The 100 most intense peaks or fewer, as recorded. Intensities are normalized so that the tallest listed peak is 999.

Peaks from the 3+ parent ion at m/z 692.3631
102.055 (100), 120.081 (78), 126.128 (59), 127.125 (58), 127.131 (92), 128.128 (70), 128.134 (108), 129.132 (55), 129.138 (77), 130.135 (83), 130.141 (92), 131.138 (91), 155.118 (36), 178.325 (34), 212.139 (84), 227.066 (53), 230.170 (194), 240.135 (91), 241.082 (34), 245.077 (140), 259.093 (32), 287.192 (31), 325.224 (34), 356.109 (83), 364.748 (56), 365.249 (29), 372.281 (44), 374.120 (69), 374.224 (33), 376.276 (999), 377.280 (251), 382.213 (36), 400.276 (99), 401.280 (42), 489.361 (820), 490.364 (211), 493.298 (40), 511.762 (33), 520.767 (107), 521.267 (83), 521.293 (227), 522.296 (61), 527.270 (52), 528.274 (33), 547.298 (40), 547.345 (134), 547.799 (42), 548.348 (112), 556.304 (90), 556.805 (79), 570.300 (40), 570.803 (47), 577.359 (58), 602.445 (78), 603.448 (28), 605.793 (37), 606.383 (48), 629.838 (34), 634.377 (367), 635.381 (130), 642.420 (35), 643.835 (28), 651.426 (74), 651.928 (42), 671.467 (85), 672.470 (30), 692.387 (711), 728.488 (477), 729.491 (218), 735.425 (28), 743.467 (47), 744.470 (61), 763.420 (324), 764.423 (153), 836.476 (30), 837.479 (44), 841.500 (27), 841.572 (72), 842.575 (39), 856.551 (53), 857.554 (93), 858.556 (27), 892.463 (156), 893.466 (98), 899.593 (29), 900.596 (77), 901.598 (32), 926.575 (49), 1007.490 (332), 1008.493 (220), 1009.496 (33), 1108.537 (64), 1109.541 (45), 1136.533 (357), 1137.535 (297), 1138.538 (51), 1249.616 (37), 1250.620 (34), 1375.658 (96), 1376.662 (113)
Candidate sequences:
- [TMT6plex]-SGFIEEDELGS[Phospho]ILK[TMT6plex] (0.99)
Modified residues: a TMT 6/10/11-plex tag on the N-terminus, phosphorylation on S11 and a TMT 6/10/11-plex tag on K14
Calculated monoisotopic mass: 2074.0641 Da
Precursor mass error: +1.6 ppm
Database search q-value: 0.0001
Taxon: Mus musculus
Order not shown by the fragments: S1-G2, G10-S11
Marked peaks: 102.055 -> imm E, 120.081 -> imm F, 126.128 -> reporter ion, 127.125 -> reporter ion, 127.131 -> reporter ion, 128.128 -> reporter ion, 128.134 -> reporter ion, 129.132 -> reporter ion, 129.138 -> reporter ion, 130.135 -> reporter ion, 130.141 -> reporter ion, 131.138 -> reporter ion, 227.066 -> internal ED-H2O, 230.170 -> tag ion, 241.082 -> internal EE-H2O, 245.077 -> internal ED, 259.093 -> internal EE, 356.109 -> internal EED-H2O, 364.748 -> y5-H3PO4++, 365.249 -> y5-H3PO4++ isotope, 374.120 -> internal EED, 374.224 -> b2, 376.276 -> y1, 377.280 -> y1 isotope, 489.361 -> y2, 490.364 -> y2 isotope, 493.298 -> a3, 521.293 -> b3, 522.296 -> b3 isotope, 602.445 -> y3, 603.448 -> y3 isotope, 606.383 -> a4, 634.377 -> b4, 635.381 -> b4 isotope, 671.467 -> y4-H3PO4, 672.470 -> y4-H3PO4 isotope, 728.488 -> y5-H3PO4, 729.491 -> y5-H3PO4 isotope, 735.425 -> a5, 763.420 -> b5, 764.423 -> b5 isotope, 841.572 -> y6-H3PO4, 842.575 -> y6-H3PO4 isotope, 892.463 -> b6, 893.466 -> b6 isotope, 1007.490 -> b7, 1008.493 -> b7 isotope, 1009.496 -> b7 2nd isotope, 1108.537 -> a8, 1109.541 -> a8 isotope, 1136.533 -> b8, 1137.535 -> b8 isotope, 1138.538 -> b8 2nd isotope, 1249.616 -> b9, 1250.620 -> b9 isotope, 1375.658 -> b11-H3PO4, 1376.662 -> b11-H3PO4 isotope

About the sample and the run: The analysed material came from Mus musculus. Sample details: strain: C57BL/6J; material: quadriceps muscle; extract: TiO2 phosphopeptide enrichment (acetyl-lysine flow-through); sex: male; mixed groups: young, aged, aged + Corylin, pooled reference. Digestion enzyme: trypsin. The instrument in this experiment was Orbitrap Fusion Lumos.